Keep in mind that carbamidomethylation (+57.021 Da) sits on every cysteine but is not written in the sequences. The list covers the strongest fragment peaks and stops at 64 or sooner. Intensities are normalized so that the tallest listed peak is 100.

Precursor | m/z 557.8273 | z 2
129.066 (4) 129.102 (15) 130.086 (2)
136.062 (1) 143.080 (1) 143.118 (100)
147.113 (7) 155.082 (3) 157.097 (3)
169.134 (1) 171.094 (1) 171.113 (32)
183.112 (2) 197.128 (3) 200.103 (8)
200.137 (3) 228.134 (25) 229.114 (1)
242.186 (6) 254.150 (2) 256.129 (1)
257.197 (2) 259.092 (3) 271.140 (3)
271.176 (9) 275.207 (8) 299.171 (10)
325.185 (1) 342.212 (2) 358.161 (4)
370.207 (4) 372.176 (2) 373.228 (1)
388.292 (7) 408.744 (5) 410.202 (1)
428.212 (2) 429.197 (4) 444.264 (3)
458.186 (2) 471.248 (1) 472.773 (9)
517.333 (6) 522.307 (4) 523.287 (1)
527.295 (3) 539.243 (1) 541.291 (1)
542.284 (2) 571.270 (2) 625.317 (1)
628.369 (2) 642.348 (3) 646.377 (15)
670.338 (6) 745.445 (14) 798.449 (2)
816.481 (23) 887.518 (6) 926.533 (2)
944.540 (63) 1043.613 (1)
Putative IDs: {"AVGAAVEELKK": "99%"}
PTMs: none
Molecular formula: C49H87N13O16
Precursor mass error: +0.6 ppm
Bond coverage: 10 of 10
Protein's organism: Cupriavidus metallidurans
Neutral mass: 1113.640 Da
Residues the ladder does not order: none
Assigned peaks: 147.11 -> y1 | 275.21 -> y2 | 388.29 -> y3 | 517.33 -> y4 | 646.38 -> y5 | 745.45 -> y6 | 373.23 -> y6++ | 816.48 -> y7 | 408.74 -> y7++ | 887.52 -> y8 | 444.26 -> y8++ | 944.54 -> y9 | 472.77 -> y9++ | 1043.61 -> y10 | 522.31 -> y10++ | 171.11 -> b2 | 228.13 -> b3 | 299.17 -> b4 | 370.21 -> b5 | 129.10 -> y1-H2O | 130.09 -> y1-NH3 | 257.20 -> y2-H2O | 628.37 -> y5-H2O | 926.53 -> y9-H2O | 143.12 -> a2 | 200.14 -> a3 | 271.18 -> a4 | 342.21 -> a5 | 129.07 -> int(GA) | 143.08 -> int(AA) | 157.10 -> int(VG) | 200.10 -> int(GAA) | 242.19 -> int(LK) | 259.09 -> int(EE) | 358.16 -> int(VEE) | 372.18 -> int(EEL) | 429.20 -> int(AVEE)

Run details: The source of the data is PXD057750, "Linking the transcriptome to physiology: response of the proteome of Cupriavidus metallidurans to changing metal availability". The sample analysed here came from Cupriavidus metallidurans CH34. The sample: medium: Tris-buffered mineral salt medium with sodium gluconate. The proteins had been digested by trypsin. Fragmentation: HCD; instrument: Orbitrap Exploris 480.